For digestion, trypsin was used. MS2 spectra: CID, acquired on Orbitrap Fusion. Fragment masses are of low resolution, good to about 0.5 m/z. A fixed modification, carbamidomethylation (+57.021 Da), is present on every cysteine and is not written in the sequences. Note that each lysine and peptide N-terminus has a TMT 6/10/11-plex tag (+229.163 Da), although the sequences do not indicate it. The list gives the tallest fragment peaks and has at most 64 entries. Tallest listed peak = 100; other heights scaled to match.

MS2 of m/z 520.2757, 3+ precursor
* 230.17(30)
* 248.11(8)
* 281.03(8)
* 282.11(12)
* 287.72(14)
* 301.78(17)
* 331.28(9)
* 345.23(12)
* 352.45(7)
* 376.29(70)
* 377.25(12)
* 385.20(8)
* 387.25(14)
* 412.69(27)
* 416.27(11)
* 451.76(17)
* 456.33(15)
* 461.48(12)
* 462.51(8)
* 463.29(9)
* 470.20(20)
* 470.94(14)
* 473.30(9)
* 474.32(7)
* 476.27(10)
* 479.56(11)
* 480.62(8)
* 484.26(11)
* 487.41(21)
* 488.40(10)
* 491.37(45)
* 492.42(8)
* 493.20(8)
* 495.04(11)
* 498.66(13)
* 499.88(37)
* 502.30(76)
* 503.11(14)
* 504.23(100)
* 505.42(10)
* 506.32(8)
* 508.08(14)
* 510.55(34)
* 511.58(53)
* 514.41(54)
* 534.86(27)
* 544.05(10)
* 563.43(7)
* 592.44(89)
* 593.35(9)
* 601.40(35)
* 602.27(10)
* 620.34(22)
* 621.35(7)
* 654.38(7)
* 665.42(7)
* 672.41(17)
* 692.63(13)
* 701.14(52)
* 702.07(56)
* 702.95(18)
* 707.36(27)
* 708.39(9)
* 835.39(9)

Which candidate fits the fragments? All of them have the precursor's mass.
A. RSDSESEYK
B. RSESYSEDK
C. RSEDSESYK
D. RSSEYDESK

It is B, RSESYSEDK. Compare the matched b and y ions: 5 for A, 13 for B, 8 for C and 10 for D.

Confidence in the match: 0.99
Assigned peaks: b8 2+ at 592.44 | y1 at 376.29 | precursor-H2O 3+ at 514.41 | y2 at 491.37 | b7 2+ or y7-H2O 2+ at 534.86 | y4 at 707.36 | y3 at 620.34 | b6 2+ or y6-H2O 2+ at 470.20 | b2-NH3 at 456.33 | b4 2+ or y4-H2O 2+ at 345.23 | y1 isotope at 377.25 | y6 2+ at 479.56 | y7 2+ at 544.05 | b2 at 473.30 | y4 isotope at 708.39 | y2 isotope at 492.42 | y3 isotope at 621.35